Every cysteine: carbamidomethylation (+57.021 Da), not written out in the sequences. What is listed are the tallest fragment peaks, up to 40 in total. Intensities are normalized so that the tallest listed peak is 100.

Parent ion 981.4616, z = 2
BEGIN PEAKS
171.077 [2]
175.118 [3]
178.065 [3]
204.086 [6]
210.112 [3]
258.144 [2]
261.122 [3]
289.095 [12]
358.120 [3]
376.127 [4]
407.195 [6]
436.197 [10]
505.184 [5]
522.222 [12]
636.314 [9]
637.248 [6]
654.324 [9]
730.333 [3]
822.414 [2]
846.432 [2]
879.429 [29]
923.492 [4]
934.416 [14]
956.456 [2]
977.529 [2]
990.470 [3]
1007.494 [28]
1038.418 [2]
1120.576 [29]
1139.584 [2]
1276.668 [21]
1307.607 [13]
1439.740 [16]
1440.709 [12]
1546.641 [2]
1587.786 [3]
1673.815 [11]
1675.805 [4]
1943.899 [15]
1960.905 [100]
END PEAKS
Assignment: CQSFYK(fo)LQGSVTVTCR (very likely)
Modified residues: formylation on K6 | Molecular formula: C83H132N24O27S2 | Calculated monoisotopic mass: 1960.9135 Da | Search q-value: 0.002 | Protein match: Complement factor H-related protein 5 (CFHR5, Q9BXR6) | Organism: Homo sapiens | Measured neutral mass: 1960.909 Da
Marked peaks: 1120.576: y10 | 879.429: y8 | 1007.494: y9 | 1276.668: y11 | 1439.740: y12 | 289.095: b2 | 1673.815: y14 | 436.197: y3 | 636.314: y5 | 505.184: b4-H2O | 376.127: b3 | 358.120: b3-H2O | 990.470: y9-NH3 | 175.118: y1 | 822.414: y7

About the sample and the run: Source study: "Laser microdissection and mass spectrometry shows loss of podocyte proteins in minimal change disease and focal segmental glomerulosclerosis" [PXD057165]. Sample species: Homo sapiens. The sample: material: kidney glomeruli (laser-microdissected, FFPE biopsy); clinical group: membranous nephropathy. Digestion enzyme: trypsin. Instrument of acquisition: Q Exactive.